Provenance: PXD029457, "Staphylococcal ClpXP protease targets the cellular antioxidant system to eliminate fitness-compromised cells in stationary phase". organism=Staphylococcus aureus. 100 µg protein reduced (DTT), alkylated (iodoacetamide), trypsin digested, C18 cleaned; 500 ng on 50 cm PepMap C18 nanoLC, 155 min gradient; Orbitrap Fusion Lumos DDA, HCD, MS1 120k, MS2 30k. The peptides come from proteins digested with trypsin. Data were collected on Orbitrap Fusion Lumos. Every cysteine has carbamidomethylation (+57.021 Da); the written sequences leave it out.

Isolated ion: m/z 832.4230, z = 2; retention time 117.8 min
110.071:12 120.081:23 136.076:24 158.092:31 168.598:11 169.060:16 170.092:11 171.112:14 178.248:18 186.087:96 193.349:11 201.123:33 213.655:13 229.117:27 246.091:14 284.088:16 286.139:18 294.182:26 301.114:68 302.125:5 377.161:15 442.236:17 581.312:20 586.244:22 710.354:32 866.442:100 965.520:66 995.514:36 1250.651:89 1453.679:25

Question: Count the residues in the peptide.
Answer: Its length is 16 residues.

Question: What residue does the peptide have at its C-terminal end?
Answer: Lysine, K.

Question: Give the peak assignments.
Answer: 120.081 [imm. F]; 158.092 [a2]; 169.060 [b2-NH3]; 171.112 [int LG]; 186.087 [b2]; 201.123 [int DL-CO]; 229.117 [int DL]; 284.088 [b3-NH3]; 286.139 [int DLG]; 294.182 [y2]; 301.114 [b3]; 581.312 [y5]; 586.244 [b6]; 710.354 [y6]; 866.442 [y8]; 965.520 [y9]; 1250.651 [y12]

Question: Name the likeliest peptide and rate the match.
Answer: NADLGDIVGVEGVMFK (0.99)

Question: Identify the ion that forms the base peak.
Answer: m/z 866.442 is due to y8, that is, the last 8 residues (GVEGVMFK), charge 1+.